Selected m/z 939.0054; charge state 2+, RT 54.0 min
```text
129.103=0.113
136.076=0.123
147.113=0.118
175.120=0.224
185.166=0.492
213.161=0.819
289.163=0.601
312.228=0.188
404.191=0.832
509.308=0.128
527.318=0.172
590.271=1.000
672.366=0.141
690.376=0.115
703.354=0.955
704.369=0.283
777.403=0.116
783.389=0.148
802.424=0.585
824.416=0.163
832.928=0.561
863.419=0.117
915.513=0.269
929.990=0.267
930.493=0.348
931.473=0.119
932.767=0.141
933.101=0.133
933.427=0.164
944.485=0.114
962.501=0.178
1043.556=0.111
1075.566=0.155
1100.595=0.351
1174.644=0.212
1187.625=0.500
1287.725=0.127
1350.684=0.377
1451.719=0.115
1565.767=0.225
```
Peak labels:
* 175.120 = y(1)+
* 289.163 = y(2)+
* 404.191 = y(3)+
* 590.271 = y(4)+
* 703.354 = y(5)+
* 802.424 = y(6)+
* 915.513 = y(7)+
* 1043.556 = y(8)+
* 1100.595 = y(9)+
* 1187.625 = y(10)+
* 1350.684 = y(11)+
* 1451.719 = y(12)+
* 1565.767 = y(14)+
* 783.389 = y(14)++
* 832.928 = y(15)++
* 213.161 = b(2)+
* 312.228 = b(3)+
* 527.318 = b(6)+
* 690.376 = b(7)+
* 777.403 = b(8)+
* 962.501 = b(10)+
* 1075.566 = b(11)+
* 1174.644 = b(12)+
* 1287.725 = b(13)+
* 824.416 = y(15)-NH3++
* 509.308 = b(6)-H2O+
* 672.366 = b(7)-H2O+
* 944.485 = b(10)-H2O+
* 185.166 = a(2)+
* 929.990 = parent-H2O++
* 930.493 = parent-NH3++
* 136.076 = Y immonium
Match: LVVGGTYSGQIVLWDNR
Certainty: 0.99
Mods: none
Formula: C85H133N23O25
Mass error: +6.4 ppm
Intensity explained: 90%
Neutral mass: 1875.996 Da
Order not fixed by the main ion series: L1-V2

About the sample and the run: The sample comes from Homo sapiens. Fragmentation method: HCD.